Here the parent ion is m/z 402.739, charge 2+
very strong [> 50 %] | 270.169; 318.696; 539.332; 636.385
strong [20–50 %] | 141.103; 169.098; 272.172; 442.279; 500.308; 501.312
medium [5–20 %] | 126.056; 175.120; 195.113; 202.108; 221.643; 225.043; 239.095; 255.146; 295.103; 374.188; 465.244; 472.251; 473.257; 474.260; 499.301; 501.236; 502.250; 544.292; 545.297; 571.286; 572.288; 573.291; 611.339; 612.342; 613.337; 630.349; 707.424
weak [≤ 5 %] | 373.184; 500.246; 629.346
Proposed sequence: PAPPPGLR
Estimated confidence: near certain
Formula: C37H61N11O9 | Calculated monoisotopic mass: 803.4654 Da | Share of listed intensity explained: 60% | Backbone bonds with an ion: 5 of 7 | Protein match: Spindlin interactor and repressor of chromatin-binding protein (SPINDOC, Q9BUA3) | Order not shown by the fragments: P5-L7
Peak labels:
- 141.103: a2
- 169.098: b2
- 175.120: y1
- 195.113: int(PP)
- 221.643: y4²⁺
- 270.169: y5²⁺
- 318.696: y6²⁺
- 442.279: y4
- 539.332: y5
- 636.385: y6
- 707.424: y7

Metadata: Material from Homo sapiens was analysed. Method used for fragmentation: HCD.